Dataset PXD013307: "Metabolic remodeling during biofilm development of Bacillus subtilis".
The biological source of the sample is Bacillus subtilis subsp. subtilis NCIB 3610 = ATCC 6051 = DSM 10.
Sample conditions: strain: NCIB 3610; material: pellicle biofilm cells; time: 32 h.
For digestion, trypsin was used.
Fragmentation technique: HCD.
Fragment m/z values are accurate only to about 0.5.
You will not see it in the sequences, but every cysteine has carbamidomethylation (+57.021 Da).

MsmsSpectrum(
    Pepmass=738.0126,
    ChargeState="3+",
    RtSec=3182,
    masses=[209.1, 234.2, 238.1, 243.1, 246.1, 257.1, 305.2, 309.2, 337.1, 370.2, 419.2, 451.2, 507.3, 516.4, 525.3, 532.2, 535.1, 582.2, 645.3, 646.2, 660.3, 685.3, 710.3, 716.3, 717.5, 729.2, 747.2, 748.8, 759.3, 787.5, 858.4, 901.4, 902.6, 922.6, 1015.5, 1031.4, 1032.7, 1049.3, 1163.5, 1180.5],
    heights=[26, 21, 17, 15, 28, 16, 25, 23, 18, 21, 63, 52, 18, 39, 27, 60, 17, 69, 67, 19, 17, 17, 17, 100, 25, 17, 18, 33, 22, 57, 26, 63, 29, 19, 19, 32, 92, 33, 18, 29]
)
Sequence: EPGANMFTNSMMNAALINASK 99%
Modifications: none
Chemical formula: C92H150N26O31S3
Explained intensity: 65%
Bonds covered: 11 of 20
From protein: NADPH-dependent reductase BacG (bacG, P39644)
Ions assigned: 209.1 b2-H2O, 234.2 y2, 305.2 y3, 337.1 b4-H2O, 419.2 y4, 451.2 b5-H2O or y9(2+), 516.4 b10-H2O(2+) or y10(2+), 525.3 b10(2+), 532.2 y5, 645.3 y6, 646.2 y6+i, 716.3 y7, 717.5 y7+i, 729.2 b7-H2O, 747.2 b7, 748.8 b14(2+), 787.5 y8, 901.4 y9, 902.6 y9+i, 1015.5 y10-NH3, 1049.3 b10, 1163.5 y11, 1180.5 b11